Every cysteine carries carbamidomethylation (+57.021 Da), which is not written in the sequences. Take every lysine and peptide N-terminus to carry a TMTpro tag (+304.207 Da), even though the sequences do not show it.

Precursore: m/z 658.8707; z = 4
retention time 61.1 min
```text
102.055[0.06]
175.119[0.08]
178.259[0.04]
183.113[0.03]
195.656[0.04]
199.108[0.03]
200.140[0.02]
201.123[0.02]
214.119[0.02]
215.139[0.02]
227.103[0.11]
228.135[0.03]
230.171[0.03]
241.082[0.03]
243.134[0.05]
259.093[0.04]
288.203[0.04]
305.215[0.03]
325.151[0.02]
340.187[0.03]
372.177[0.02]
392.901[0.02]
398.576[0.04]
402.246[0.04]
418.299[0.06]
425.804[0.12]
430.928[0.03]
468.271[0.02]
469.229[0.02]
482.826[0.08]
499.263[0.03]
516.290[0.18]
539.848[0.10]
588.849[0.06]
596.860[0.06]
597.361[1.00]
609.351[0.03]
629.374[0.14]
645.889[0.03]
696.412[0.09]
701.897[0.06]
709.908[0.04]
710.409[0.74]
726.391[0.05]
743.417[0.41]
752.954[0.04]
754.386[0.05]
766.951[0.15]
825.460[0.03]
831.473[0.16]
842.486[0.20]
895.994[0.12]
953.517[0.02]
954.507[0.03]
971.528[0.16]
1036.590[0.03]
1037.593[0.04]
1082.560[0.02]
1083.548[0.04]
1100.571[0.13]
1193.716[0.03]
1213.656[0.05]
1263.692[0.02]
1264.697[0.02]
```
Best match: IKNNDPELEEVNLNNIR, probability 0.99
Molecular formula: C101[13C]14H192N28[15N]4O37
Error: +2.3 ppm
Cleavages seen: 16 of 16
Organism: Mus musculus
Order taken from the database: none
Annotation:
m/z 102.055: Imm-E
m/z 175.119: y1
m/z 199.108: int(PE-28)
m/z 200.140: int(NL-28)
m/z 214.119: int(VN)
m/z 215.139: int(EL-28)
m/z 227.103: int(PE)
m/z 228.135: int(NL)
m/z 241.082: int(EE-18)
m/z 243.134: int(EL)
m/z 259.093: int(EE)
m/z 288.203: y2
m/z 305.215: cleaved tag
m/z 340.187: int(PEL)
m/z 372.177: int(ELE)
m/z 402.246: y3
m/z 418.299: b1
m/z 425.804: b2^2+
m/z 469.229: int(PELE)
m/z 482.826: b3^2+
m/z 499.263: y4-17
m/z 516.290: y4
m/z 539.848: b4^2+
m/z 588.849: b5-17^2+
m/z 597.361: b5^2+
m/z 629.374: y5
m/z 645.889: b6^2+
m/z 701.897: b7-17^2+
m/z 710.409: b7^2+
m/z 726.391: y6-17
m/z 743.417: y6
m/z 766.951: b8^2+
m/z 825.460: y7-17
m/z 831.473: b9^2+
m/z 842.486: y7
m/z 895.994: b10^2+
m/z 953.517: y8-18
m/z 954.507: y8-17
m/z 971.528: y8
m/z 1082.560: y9-18
m/z 1083.548: y9-17
m/z 1100.571: y9
m/z 1193.716: b5
m/z 1213.656: y10

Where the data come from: The sample comes from Mus musculus. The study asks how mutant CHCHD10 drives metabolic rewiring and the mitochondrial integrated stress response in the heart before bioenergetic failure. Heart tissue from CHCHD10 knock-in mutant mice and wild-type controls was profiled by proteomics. The sample: material: heart. Enzyme: trypsin. The instrument was Orbitrap Fusion Lumos, and the fragmentation method was HCD.